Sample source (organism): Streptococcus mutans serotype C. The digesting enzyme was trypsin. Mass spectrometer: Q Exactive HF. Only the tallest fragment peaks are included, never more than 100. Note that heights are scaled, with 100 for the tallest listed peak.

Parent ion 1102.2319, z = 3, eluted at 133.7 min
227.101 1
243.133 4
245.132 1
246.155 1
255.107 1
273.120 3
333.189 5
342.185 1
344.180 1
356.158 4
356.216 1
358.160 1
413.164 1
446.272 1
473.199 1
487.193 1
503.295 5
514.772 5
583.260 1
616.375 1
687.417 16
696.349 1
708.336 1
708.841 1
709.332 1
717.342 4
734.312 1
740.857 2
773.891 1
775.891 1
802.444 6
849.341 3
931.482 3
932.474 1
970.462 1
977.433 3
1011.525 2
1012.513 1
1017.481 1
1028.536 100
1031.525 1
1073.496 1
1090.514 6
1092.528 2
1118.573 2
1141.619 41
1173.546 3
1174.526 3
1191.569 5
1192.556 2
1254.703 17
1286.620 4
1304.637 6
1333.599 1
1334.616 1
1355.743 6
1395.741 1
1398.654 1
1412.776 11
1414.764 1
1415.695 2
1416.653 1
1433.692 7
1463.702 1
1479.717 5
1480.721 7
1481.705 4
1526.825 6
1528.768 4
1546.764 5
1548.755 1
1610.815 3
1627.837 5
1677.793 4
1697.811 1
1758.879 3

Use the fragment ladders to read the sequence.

Neutral precursor mass: 3303.674 Da, from m/z 1102.2319 at charge 3+.

y ions read from the C-terminal end; the starting point is water plus a proton (19.018):
y2 246.155: +227.137 = tentatively A + R, or L/I + N, or Q + V, order unknown
y3 333.189: +87.034 = S
y4 446.272: +113.083 = L/I
y5 503.295: +57.023 = G
y6 616.375: +113.080 = L/I
y7 687.417: +71.042 = A
y8 802.444: +115.027 = D
y9 931.482: +129.038 = E
y10 1028.536: +97.054 = P
y11 1141.619: +113.083 = L/I
y12 1254.703: +113.084 = L/I
y13 1355.743: +101.040 = T
y14 1412.776: +57.033 = G
y15 1526.825: +114.049 = N
Subtract the last y ion from the whole peptide (MH+): 1777.86 = a gap, left open

Take a proton (1.007) as the start and read the b series from the N-terminus:
b? 473.199: +472.192 = a gap, left open
b? 734.312: +261.113 = tentatively F + N, order unknown
b? 849.341: +115.029 = D
b? 977.433: +128.092 = K
b? 1090.514: +113.081 = L/I
b? 1191.569: +101.055 = T
b? 1304.637: +113.068 = L/I
b? 1433.692: +129.055 = E
b? 1546.764: +113.072 = L/I
b? 1677.793: +131.029 = M

The complement of y 1526.825 lies 101.07 from b 1677.793: T

These steps get as far as <472.192><261.113>DKLTLELMTNGTLLPEDALGLS<227.137>, leaving the gaps open. Any L could be I.

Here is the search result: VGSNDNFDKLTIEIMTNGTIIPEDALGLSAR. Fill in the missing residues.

472.192: VGSND, 472.192 by calculation
261.113: NF, 261.111 by calculation
227.137: AR, 227.138 by calculation
Peptide mass: 3303.666 Da (calculated).

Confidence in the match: secure
Ion assignments: 227.101 -> internal PE | 243.133 -> internal IE | 245.132 -> internal IM | 246.155 -> y2 | 255.107 -> internal TNG-H2O | 273.120 -> internal TNG | 333.189 -> y3 | 344.180 -> internal TIE | 356.216 -> internal IEI | 413.164 -> internal PEDA | 446.272 -> y4 | 473.199 -> b5 | 503.295 -> y5 | 514.772 -> y10²⁺ | 616.375 -> y6 | 687.417 -> y7 | 708.336 -> b13-H2O²⁺ | 708.841 -> b13-NH3²⁺ | 717.342 -> b13²⁺ | 734.312 -> b7 | 773.891 -> b14²⁺ | 802.444 -> y8 | 849.341 -> b8 | 931.482 -> y9 | 977.433 -> b9 | 1011.525 -> y10-NH3 | 1017.481 -> b19-NH3²⁺ | 1028.536 -> y10 | 1073.496 -> b10-NH3 | 1090.514 -> b10 | 1141.619 -> y11 | 1173.546 -> b11-H2O | 1174.526 -> b11-NH3 | 1191.569 -> b11 | 1254.703 -> y12 | 1286.620 -> b12-H2O | 1304.637 -> b12 | 1355.743 -> y13 | 1395.741 -> y14-NH3 | 1412.776 -> y14 | 1415.695 -> b13-H2O | 1416.653 -> b13-NH3 | 1433.692 -> b13 | 1526.825 -> y15 | 1528.768 -> b14-H2O | 1546.764 -> b14 | 1610.815 -> y16-NH3 | 1627.837 -> y16 | 1677.793 -> b15 | 1758.879 -> y17